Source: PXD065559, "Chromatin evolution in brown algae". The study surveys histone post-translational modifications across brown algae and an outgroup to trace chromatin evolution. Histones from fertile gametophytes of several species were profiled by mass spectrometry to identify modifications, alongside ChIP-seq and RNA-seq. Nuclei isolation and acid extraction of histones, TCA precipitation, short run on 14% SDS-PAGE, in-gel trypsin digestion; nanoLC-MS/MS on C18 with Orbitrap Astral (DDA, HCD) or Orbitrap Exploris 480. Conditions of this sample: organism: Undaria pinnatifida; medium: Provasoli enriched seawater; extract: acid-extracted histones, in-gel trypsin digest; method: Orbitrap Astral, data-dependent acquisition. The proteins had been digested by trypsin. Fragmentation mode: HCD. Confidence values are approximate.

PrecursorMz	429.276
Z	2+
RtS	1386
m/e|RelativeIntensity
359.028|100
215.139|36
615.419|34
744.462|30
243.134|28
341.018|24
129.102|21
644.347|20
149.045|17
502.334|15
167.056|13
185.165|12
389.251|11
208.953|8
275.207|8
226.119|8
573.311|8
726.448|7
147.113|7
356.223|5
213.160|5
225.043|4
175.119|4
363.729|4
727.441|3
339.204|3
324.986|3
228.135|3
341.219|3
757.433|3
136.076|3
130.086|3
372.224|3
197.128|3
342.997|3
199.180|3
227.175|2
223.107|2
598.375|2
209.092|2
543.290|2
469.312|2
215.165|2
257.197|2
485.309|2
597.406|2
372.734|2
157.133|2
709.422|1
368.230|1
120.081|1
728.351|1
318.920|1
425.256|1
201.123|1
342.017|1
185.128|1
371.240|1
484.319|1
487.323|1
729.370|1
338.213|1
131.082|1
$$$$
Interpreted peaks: y1 +K = 147.113 | y2 +K = 275.207 | y4 +NI = 502.334 | y5 +L = 615.419 | y6 +E = 744.462 | y6 2+ = 372.734 | b2 +IE = 243.134 | y1-H2O = 129.102 | y1-NH3 = 130.086 | y2-H2O = 257.197 | y4-NH3 = 485.309 | y6-H2O = 726.448 | y6-NH3 = 727.441 | y6-H2O 2+ = 363.729 | a2 = 215.139 | int(LNI) = 341.219 | int(LNIK) = 469.312
Call: IELNIKK, probability 50%; EILNIKK, probability 10%; EILINKK, probability 10%
Two adjacent residues could be the other way round.
Measured neutral mass: 856.537 Da